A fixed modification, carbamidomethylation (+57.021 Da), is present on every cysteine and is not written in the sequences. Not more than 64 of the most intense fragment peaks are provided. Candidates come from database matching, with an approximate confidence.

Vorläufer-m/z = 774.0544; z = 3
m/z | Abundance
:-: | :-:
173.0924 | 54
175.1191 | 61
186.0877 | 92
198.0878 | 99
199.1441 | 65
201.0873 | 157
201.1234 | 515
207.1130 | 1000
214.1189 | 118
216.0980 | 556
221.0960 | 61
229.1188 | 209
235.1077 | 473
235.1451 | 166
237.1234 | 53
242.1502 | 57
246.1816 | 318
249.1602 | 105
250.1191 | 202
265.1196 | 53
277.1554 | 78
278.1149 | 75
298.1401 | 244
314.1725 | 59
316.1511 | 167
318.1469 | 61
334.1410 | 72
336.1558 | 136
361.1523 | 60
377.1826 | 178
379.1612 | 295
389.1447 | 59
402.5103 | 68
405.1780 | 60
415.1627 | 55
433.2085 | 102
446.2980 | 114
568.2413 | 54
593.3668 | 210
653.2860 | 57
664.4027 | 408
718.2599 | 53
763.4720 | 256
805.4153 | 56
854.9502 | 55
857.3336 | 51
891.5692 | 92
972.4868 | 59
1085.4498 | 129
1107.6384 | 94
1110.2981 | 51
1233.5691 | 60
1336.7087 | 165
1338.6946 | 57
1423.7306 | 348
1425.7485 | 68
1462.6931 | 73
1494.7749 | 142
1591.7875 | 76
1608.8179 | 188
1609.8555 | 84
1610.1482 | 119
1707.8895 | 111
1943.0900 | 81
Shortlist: {"AYTNYVNASNDTDKVAFSIVK": "very high"}
Modified residues: none
Theoretical neutral mass: 2319.1383 Da
Precursor mass error: +1.3 ppm
Bond coverage: 14 of 20
Annotated peaks: a2 207.1130 | int(TN) 216.0980 | int(SI) 201.1234 | b2 235.1077 | y6 664.4027 | y13 1423.7306 | y2 246.1816 | int(YTN) 379.1612 | y7 763.4720 | y5 593.3668 | int(NY-CO) 250.1191 | y15 1608.8179 | int(NYV) 377.1826 | y12 1336.7087 | y14 1494.7749 | b3 336.1558 | int(VN) 214.1189 | y4 446.2980 | y16 1707.8895 | int(TN-H2O) 198.0878 | y10 1107.6384 | y8 891.5692 | int(NA) 186.0877 | y15-NH3 1591.7875 | int(NY) 278.1149 | b3-H2O 318.1469 | int(YTN-H2O) 361.1523 | int(YT-CO) 237.1234 | int(YT) 265.1196

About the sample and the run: Taxon: Schistosoma mansoni. Sample details: material: esophageal fragment; time: adult, 45 days after mouse infection. Digest: trypsin.